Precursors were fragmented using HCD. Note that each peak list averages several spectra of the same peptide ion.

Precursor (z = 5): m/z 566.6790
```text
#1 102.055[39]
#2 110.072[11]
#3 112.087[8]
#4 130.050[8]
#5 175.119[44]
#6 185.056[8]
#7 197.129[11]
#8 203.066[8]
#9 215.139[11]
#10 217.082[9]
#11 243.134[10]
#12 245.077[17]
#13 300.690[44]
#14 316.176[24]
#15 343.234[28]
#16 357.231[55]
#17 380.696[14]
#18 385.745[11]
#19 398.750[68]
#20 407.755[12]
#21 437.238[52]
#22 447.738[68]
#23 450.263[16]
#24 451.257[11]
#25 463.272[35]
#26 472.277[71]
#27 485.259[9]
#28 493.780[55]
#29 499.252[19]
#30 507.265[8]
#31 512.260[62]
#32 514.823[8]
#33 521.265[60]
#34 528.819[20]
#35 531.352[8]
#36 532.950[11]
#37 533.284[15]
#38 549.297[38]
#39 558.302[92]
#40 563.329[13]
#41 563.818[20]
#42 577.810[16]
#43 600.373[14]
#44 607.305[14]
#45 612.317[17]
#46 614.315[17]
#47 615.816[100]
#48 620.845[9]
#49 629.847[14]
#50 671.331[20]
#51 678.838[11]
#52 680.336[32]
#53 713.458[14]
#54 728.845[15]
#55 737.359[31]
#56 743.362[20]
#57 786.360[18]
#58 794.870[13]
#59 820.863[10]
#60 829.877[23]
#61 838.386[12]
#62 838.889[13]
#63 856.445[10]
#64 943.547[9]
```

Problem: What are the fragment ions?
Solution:
175.119 → y1
316.176 → y4(2+)
380.696 → y5(2+)
437.238 → y6(2+)
493.780 → y7(2+)
558.302 → y8(2+)
615.816 → y9(2+)
680.336 → y10(2+)
737.359 → y11(2+)
794.870 → y12(2+)
838.386 → y13(2+)
531.352 → b2
521.265 → b6(2+)
577.810 → b7(2+)
678.838 → b9(2+)
450.263 → y3-H2O
451.257 → y3-NH3
614.315 → y4-NH3
743.362 → y5-NH3
856.445 → y6-NH3
549.297 → y8-H2O(2+)
607.305 → y9-NH3(2+)
671.331 → y10-H2O(2+)
728.845 → y11-NH3(2+)
786.360 → y12-NH3(2+)
829.877 → y13-NH3(2+)
600.373 → b3-H3PO4
300.690 → b3-H3PO4(2+)
713.458 → b4-H3PO4
357.231 → b4-H3PO4(2+)
407.755 → b5-H3PO4(2+)
447.738 → b5-H2O(2+)
943.547 → b6-H3PO4
472.277 → b6-H3PO4(2+)
512.260 → b6-H2O(2+)
528.819 → b7-H3PO4(2+)
612.317 → b8-H2O(2+)
629.847 → b9-H3PO4(2+)
185.056 → int SD-H2O
197.129 → int IT-H2O
203.066 → int SD
215.139 → int IT
217.082 → int ED-CO
243.134 → int EI
245.077 → int ED
485.259 → int ELLE
102.055 → immonium E
110.072 → immonium H
112.087 → immonium R-NH3
838.889 → y13(2+) M+1

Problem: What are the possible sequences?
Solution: (+144.10)-K(+144.10)NS(+79.97)ITEISDNEDELLEYHRR, probability 0.98

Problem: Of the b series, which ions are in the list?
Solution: b2, b6, b7 and b9.

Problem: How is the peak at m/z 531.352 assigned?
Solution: The peak at m/z 531.352 is b2: the first 2 residues (KN), charge 1+.

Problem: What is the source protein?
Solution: Pleckstrin homology-like domain family B member 1 (Phldb1, Q6PDH0), residues 578 to 597.